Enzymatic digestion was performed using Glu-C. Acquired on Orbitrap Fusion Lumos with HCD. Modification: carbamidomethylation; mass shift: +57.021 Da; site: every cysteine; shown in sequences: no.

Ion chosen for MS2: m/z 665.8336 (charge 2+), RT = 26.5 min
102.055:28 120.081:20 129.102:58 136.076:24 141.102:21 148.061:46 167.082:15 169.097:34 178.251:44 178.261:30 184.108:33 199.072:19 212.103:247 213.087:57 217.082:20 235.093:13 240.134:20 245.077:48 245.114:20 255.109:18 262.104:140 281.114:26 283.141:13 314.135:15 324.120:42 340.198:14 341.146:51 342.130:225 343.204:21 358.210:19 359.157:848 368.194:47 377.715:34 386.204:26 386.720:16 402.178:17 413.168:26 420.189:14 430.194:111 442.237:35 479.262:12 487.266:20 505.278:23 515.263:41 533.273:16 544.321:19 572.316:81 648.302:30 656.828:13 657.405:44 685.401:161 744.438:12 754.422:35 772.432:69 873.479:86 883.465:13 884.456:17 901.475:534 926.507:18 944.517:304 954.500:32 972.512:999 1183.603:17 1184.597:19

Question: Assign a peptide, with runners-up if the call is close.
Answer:
1. RTSGGLLSEAPNE (0.99)

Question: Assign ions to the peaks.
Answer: {"y1": 148.061, "y2": 262.104, "y3": 359.157, "y4": 430.194, "b6": 572.316, "b7": 685.401, "b7²⁺": 343.204, "b8": 772.432, "b8²⁺": 386.720, "b9": 901.475, "b10": 972.512, "b12": 1183.603, "y2-NH3": 245.077, "y3-H2O": 341.146, "y3-NH3": 342.130, "y4-NH3": 413.168, "b8-H2O": 754.422, "b8-H2O²⁺": 377.715, "b9-H2O": 883.465, "b9-NH3": 884.456, "b9-H2O²⁺": 442.237, "b10-H2O": 954.500, "a6": 544.321, "a7": 657.405, "a8": 744.438, "a9": 873.479, "a10": 944.517, "p-H2O²⁺": 656.828, "internal AP-CO": 141.102, "internal AP": 169.097, "internal PN-CO": 184.108, "internal SE-H2O": 199.072, "internal PN": 212.103, "internal SE": 217.082, "internal APN": 283.141, "imm. E": 102.055, "b12 isotope": 1184.597}